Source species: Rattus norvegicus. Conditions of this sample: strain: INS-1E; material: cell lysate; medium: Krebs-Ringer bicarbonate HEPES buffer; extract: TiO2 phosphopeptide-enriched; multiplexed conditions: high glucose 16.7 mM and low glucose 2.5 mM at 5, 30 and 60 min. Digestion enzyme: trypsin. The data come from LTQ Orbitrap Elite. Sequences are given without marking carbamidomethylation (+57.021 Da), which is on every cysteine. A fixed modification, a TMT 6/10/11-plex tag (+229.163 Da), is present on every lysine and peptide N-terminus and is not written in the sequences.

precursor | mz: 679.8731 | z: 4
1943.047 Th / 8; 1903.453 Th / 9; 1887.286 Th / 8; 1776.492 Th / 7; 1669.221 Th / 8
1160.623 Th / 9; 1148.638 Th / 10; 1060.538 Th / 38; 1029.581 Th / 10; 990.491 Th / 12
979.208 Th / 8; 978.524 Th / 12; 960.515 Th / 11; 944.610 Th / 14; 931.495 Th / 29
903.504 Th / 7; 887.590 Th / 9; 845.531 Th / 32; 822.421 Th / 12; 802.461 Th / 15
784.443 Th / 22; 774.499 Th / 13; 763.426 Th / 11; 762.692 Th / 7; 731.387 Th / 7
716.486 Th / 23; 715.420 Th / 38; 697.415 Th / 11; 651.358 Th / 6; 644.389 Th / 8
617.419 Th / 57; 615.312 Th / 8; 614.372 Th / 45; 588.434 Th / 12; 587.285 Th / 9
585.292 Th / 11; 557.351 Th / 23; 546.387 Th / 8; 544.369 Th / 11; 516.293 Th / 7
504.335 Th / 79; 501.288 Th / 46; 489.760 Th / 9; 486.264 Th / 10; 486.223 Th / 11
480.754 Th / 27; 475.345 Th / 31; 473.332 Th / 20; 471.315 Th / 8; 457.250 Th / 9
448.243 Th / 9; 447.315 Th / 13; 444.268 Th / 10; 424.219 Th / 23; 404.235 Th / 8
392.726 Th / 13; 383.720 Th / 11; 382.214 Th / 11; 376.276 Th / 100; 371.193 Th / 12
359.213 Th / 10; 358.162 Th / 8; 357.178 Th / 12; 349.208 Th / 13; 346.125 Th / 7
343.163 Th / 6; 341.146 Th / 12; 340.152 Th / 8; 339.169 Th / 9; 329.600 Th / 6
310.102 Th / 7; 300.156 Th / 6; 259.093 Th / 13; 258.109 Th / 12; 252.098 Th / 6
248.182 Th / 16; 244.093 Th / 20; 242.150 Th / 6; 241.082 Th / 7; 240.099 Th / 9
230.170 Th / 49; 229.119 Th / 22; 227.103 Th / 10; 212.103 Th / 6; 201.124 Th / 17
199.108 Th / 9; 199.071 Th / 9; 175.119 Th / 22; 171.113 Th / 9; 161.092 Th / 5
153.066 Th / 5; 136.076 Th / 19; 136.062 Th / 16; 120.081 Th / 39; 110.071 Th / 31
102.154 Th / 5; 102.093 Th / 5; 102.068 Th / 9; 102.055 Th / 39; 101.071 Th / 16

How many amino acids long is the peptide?
It has 21 residues.

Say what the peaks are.
376.276 is y1 +K; 504.335 is y2 +Q; 617.419 is y3 +L; 716.486 is y4 +V; 845.531 is y5 +E; 359.213 is b1 +E; 501.288 is b3 +AA; 614.372 is b4 +L; 715.420 is b5 +T; 931.495 is b7 +SE; 1060.538 is b8 +E; 697.415 is b5-H2O; 784.443 is b6-H2O; 903.504 is a7; 244.093 is internal GAD; 300.156 is internal ADL; 339.169 is internal EQV-H2O; 340.152 is internal EEV-H2O; 343.163 is internal VGAD; 346.125 is internal SEE; 357.178 is internal EQV; 358.162 is internal EEV; 371.193 is internal LEQ; 486.223 is internal DLEQ; 101.071 is immonium Q; 102.055 is immonium E; 230.170 is intact tag

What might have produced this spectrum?
EAALTSEEVGADLEQVEVLQK (confidence 99%)

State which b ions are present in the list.
b1, b3, b4, b5, b7 and b8.